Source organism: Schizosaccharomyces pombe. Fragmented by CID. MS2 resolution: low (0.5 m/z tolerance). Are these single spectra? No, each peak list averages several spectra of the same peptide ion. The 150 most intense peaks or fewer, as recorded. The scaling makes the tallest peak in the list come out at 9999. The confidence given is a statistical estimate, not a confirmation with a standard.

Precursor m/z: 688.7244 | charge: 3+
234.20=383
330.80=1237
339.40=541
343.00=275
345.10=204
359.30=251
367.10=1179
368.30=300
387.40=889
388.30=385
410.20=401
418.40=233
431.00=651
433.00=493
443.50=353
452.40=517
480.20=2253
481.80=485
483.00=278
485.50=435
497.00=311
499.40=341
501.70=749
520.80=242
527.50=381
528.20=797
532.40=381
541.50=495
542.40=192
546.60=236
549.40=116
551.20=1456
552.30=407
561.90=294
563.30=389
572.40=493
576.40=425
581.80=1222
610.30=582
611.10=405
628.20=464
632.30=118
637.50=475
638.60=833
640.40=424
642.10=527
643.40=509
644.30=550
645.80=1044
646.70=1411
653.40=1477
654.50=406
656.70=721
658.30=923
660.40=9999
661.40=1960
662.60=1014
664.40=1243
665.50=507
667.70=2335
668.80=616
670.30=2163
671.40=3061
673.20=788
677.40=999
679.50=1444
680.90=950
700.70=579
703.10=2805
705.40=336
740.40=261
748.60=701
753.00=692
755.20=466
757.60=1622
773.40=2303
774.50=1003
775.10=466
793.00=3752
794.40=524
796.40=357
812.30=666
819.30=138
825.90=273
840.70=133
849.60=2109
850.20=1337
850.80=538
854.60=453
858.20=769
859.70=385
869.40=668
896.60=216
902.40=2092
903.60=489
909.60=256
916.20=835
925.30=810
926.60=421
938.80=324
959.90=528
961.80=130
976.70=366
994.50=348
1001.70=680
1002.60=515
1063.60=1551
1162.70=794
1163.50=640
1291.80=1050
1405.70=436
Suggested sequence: Q[Gln->pyro-Glu]AALLALSQIAVEIPTEVSK
Confidence: 99%
Formula: C93H158N22O30
Calculated monoisotopic mass: 2063.1514 Da
Matched intensity: 49%
Organism: Schizosaccharomyces pombe
Fragment ions: y2 (234.20) | y6²⁺ (330.80) | b4 (367.10) | b4 isotope (368.30) | y7²⁺ (387.40) | b5 (480.20) | b6 (551.20) | b6 isotope (552.30) | y5 (563.30) | b12²⁺ (581.80) | b13²⁺ (646.70) | y6 (660.40) | y6 isotope (661.40) | b7 (664.40) | b7 isotope (665.50) | b14²⁺ (703.10) | y14²⁺ (757.60) | y7 (773.40) | y7 isotope (774.50) | y15²⁺ (793.00) | y16²⁺ (849.60) | y8 (902.40) | y8 isotope (903.60) | b18²⁺ (916.20) | b11 (1063.60) | b12 (1162.70) | b12 isotope (1163.50) | b13 (1291.80)